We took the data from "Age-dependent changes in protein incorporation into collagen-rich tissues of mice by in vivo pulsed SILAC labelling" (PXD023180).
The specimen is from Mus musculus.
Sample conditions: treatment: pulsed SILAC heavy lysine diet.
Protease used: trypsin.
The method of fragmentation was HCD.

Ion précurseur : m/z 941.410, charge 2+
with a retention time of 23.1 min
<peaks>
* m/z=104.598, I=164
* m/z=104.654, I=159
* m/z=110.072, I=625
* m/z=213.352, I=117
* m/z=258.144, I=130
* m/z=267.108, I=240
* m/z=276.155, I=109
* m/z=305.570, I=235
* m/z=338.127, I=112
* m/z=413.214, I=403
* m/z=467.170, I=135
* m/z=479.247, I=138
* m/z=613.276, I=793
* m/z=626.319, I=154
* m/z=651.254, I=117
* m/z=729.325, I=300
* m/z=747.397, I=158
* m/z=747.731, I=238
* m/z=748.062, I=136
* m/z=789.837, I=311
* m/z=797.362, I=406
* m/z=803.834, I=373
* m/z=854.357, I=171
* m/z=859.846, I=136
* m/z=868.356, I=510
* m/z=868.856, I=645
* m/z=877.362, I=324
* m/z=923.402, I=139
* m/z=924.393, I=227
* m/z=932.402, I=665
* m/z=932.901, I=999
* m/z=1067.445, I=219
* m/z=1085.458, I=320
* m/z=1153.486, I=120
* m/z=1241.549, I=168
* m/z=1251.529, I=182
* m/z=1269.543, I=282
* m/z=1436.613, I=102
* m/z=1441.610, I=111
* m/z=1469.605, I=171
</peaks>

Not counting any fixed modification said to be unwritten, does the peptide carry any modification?
The answer is no.

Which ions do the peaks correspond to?
y2 = 276.16 | y3 = 413.21 | y5 = 613.28 | y7 = 797.36 | y11 = 1153.49 | b4 = 479.25 | b5 = 626.32 | b6 = 729.33 | b10 = 1085.46 | b12 = 1269.54 | b14 = 1469.61 | b15^2 = 803.83 | b16^2 = 868.36 | y2-18 = 258.14 | y16-18^2 = 854.36 | b8-18 = 923.40 | b10-18 = 1067.45 | b12-18 = 1251.53 | b16-17^2 = 859.85 | a12 = 1241.55 | a14 = 1441.61 | parent-18^2 = 932.40 | parent-17^2 = 932.90 | internal-HE = 267.11 | internal-PCH = 338.13 | internal-PCHE = 467.17 | internal-PSPCHE = 651.25 | imm. H = 110.07 | b16^2 isotope = 868.86

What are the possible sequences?
RGQHFCPDGSPSPCHEK
ID confidence: near certain

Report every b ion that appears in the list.
b4, b5, b6, b10, b12, b14, b15 and b16.